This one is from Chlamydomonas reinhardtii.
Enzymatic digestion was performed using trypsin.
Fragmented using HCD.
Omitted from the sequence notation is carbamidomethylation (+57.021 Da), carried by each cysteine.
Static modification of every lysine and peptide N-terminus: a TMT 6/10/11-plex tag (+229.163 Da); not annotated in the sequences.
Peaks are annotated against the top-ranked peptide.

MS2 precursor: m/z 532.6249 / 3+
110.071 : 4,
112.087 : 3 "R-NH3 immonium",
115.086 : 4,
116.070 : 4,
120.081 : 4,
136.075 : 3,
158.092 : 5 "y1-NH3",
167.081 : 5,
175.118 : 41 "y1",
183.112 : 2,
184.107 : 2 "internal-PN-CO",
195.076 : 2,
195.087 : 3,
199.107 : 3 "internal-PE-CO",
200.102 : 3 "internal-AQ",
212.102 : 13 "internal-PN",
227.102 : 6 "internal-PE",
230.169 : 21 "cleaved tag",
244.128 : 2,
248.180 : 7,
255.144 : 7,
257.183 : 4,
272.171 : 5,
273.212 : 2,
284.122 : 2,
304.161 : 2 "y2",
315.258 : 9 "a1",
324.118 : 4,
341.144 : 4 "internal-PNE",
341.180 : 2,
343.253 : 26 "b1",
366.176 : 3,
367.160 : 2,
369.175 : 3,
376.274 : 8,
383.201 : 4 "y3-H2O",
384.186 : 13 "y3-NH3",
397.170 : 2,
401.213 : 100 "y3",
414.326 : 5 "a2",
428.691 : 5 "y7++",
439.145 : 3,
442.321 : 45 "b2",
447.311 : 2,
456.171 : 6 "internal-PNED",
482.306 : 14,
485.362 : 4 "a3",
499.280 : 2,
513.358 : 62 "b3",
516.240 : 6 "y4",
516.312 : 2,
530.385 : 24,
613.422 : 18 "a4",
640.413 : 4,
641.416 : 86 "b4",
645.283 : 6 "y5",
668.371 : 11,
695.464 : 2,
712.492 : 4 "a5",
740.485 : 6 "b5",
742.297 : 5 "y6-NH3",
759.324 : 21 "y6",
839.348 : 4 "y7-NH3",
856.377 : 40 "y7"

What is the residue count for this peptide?
12 amino acid residues.

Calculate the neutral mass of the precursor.
1594.853 Da, found by subtracting 1.00728 from the m/z and multiplying the difference by 3.

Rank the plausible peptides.
  LVAQVPNEDPER - 99%